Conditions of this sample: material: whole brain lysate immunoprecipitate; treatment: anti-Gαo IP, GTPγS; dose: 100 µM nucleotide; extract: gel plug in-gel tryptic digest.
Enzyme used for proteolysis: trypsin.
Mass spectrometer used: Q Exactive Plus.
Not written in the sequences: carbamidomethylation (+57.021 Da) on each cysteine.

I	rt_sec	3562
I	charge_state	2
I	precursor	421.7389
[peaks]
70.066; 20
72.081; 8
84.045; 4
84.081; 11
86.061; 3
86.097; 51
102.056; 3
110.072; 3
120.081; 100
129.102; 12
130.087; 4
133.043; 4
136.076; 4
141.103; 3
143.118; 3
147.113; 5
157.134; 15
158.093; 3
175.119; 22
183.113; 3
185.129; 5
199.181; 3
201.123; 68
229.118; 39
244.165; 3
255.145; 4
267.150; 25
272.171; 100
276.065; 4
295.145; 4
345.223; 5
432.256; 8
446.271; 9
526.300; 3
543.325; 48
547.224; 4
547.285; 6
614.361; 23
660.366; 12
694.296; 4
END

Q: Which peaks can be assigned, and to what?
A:
| m/z | ion |
|---|---|
| 175.119 | y1 |
| 345.223 | y3 |
| 446.271 | y4 |
| 543.325 | y5 |
| 614.361 | y6 |
| 229.118 | b2 |
| 158.093 | y1-NH3 |
| 526.300 | y5-NH3 |
| 201.123 | a2 |
| 157.134 | int LA-CO |
| 185.129 | int LA |
| 70.066 | imm. P |
| 86.097 | imm. L/I |

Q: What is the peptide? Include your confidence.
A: DLAPTGIR
ID confidence: 99%

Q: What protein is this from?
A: 3-hydroxyacyl-CoA dehydrogenase type-2 (Hsd17b10, O08756), residues 185 to 192.